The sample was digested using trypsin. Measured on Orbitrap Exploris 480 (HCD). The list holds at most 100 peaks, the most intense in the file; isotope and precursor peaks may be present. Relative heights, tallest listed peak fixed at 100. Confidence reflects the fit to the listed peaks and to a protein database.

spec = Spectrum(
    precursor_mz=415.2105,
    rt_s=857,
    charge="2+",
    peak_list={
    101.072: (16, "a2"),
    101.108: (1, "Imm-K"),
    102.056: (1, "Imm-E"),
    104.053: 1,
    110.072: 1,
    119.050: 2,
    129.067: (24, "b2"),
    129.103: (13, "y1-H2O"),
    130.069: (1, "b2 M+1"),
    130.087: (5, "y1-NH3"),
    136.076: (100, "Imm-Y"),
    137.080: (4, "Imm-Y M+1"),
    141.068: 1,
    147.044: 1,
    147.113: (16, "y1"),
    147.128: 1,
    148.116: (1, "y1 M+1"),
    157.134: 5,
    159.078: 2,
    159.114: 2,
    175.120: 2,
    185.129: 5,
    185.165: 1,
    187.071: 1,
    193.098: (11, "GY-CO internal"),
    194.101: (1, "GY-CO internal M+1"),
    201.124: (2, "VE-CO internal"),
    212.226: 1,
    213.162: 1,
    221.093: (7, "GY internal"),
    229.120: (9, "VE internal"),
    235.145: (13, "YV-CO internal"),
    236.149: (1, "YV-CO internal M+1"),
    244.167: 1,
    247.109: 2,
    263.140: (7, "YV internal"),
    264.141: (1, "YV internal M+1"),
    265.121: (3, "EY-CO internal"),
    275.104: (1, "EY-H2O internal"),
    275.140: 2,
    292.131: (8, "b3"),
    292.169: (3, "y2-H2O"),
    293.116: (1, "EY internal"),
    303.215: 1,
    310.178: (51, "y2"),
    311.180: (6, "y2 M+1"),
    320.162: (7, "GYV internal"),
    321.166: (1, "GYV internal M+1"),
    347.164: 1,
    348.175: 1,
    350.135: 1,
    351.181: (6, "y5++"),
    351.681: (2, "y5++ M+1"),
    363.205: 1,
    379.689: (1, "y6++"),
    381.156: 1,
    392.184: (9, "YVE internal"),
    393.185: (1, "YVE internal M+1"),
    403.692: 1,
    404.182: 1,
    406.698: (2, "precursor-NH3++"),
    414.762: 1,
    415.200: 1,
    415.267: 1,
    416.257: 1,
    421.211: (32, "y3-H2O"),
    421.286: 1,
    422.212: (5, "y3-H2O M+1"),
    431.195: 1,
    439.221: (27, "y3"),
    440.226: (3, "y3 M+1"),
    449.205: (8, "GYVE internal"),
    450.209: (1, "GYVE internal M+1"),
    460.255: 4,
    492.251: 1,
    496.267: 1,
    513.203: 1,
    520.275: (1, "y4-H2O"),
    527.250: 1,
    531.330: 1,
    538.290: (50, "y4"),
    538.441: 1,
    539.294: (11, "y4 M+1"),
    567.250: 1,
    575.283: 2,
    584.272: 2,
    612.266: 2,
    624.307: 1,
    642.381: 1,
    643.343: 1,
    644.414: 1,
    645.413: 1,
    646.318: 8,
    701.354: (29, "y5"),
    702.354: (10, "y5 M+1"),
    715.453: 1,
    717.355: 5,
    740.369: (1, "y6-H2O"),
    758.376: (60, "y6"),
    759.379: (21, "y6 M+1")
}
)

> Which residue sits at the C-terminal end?
K, lysine.

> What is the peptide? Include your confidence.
{"AGYVEYK": "confident"}

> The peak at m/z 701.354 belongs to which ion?
m/z 701.354 corresponds to y5, i.e. the last 5 residues (YVEYK), charge 1+.

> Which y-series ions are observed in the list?
y1, y2, y3, y4, y5 and y6.

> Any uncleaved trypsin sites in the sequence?
None were missed.

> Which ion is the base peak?
The signal at m/z 136.076 corresponds to Imm-Y, namely the immonium ion of tyrosine.